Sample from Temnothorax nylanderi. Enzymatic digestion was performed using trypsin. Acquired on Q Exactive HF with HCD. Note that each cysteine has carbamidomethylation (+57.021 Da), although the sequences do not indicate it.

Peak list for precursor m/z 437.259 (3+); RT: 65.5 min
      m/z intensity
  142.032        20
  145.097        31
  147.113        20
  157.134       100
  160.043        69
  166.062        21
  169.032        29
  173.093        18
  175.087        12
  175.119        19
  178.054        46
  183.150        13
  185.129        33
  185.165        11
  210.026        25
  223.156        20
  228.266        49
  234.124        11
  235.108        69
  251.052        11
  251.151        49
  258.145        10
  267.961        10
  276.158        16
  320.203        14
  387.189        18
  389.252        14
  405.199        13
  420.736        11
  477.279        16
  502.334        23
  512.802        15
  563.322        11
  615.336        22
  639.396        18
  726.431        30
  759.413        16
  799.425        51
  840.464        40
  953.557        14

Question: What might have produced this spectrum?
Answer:
1. ALTALNSHLLTR (near certain)

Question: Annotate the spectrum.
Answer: a2 at 157.134 | y7 at 840.464 | b2 at 185.129 | y6 at 726.431 | y4 at 502.334 | y1 at 175.119 | y5 at 639.396 | y8²⁺ at 477.279 | y9²⁺ at 512.802 | y3 at 389.252 | y5²⁺ at 320.203 | y8 at 953.557 | y10²⁺ at 563.322 | y7²⁺ at 420.736

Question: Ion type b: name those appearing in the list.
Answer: b2.